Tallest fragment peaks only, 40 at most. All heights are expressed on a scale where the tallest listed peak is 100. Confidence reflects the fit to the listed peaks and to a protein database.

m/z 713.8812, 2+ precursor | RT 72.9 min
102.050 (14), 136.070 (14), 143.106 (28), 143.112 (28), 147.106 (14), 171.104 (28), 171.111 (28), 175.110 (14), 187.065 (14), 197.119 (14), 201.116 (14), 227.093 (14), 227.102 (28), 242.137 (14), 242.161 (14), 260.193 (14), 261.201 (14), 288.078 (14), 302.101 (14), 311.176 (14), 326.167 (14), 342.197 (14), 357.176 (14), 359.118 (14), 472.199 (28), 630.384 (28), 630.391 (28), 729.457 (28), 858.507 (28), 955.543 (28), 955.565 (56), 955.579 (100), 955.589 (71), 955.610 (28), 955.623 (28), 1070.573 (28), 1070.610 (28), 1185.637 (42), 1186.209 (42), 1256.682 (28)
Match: GLADDPEVLQELK
How sure: 99%
Elemental formula: C62H103N15O23
Calculated mass: 1425.7351 Da
Matched intensity: 22%
Cleavages seen: 7 of 12
Taxon: Chlamydomonas reinhardtii
Precursor neutral mass: 1425.748 Da
Specificity: one end was not made by the enzyme
Matched peaks: 260.193 -> y(2), 630.384 -> y(5), 729.457 -> y(6), 858.507 -> y(7), 955.543 -> y(8), 1070.573 -> y(9), 171.111 -> b(2), 357.176 -> b(4), 472.199 -> b(5)

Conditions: Source organism: Chlamydomonas reinhardtii. The peptides come from proteins digested with trypsin. The mass spectrometer used for acquisition was TripleTOF 5600.